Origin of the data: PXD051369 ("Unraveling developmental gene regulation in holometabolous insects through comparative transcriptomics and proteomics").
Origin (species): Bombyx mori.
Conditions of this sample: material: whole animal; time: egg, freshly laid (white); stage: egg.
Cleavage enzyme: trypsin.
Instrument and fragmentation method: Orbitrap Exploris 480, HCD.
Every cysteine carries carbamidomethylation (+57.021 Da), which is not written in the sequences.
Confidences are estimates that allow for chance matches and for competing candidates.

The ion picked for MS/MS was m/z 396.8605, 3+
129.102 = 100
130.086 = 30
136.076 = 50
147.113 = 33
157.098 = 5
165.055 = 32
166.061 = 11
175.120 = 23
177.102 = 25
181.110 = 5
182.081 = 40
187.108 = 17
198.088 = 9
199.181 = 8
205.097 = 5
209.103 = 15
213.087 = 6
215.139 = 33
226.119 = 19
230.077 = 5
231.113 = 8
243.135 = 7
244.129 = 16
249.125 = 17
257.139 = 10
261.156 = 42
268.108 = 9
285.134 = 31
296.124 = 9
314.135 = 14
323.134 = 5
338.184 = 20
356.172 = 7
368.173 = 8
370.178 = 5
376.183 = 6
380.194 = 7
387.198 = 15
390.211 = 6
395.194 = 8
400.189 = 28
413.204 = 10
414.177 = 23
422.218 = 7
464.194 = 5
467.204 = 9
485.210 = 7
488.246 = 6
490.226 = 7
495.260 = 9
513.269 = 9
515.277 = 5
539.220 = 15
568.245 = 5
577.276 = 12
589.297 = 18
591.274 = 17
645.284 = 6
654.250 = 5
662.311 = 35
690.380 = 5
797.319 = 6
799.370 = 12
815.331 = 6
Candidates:
  LEFHATNDNK	confident, 99%
PTMs: none
Chemical formula: C51H77N15O18
Calculated mass: 1187.5571 Da
Precursor mass error: +2.2 ppm
Share of listed intensity explained: 41%
Bonds covered: 8 of 9
Stretches of unproven order: L1-E2
Ions assigned: 129.10 = y1-H2O; 130.09 = y1-NH3; 147.11 = y1; 215.14 = a2; 243.14 = b2; 244.13 = y2-NH3; 261.16 = y2; 356.17 = internal FHA; 376.18 = y3; 400.19 = y7^2; 414.18 = internal EFH; 490.23 = y4; 591.27 = y5; 645.28 = y6-NH3; 662.31 = y6; 799.37 = y7